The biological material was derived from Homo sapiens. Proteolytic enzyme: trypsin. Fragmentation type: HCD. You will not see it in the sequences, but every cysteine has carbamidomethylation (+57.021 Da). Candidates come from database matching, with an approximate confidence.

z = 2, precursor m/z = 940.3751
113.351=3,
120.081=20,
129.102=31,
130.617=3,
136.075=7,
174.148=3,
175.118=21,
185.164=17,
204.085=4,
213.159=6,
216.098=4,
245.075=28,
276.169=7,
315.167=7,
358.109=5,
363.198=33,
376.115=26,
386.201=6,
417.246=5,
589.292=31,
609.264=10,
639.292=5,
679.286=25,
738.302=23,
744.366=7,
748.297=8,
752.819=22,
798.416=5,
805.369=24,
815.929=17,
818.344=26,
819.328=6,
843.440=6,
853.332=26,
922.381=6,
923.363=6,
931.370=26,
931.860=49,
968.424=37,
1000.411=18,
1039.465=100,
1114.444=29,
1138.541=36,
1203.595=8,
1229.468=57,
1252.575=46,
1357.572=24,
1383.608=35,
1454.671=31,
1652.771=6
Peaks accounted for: y1 +R at 175.118; y3 +TS at 363.198; y5 +MD at 609.264; y6 +E at 738.302; y7 +D at 853.332; y9 +NF at 1114.444; y10 +D at 1229.468; y11 +K at 1357.572; y11 2+ at 679.286; y12 2+ +F at 752.819; y13 2+ +M at 818.344; b2 +ED at 245.075; b3 +M at 376.115; b3-H2O at 358.109; b6-H2O at 748.297; prec-H2O 2+ at 931.370; prec-NH3 2+ at 931.860; int(FK) at 276.169; Imm-F at 120.081
Rank 1: EDMFKDNFDEMDTSR
Estimated probability: 99%
Modified residues: none
Molecular formula: C77H114N20O31S2
Theoretical neutral mass: 1878.7400 Da
Mass error: -2.3 ppm
Explained intensity: 47%
Protein: Tubulin gamma-1 chain (TUBG1, P23258)
Location: 411-425
Taxon: Homo sapiens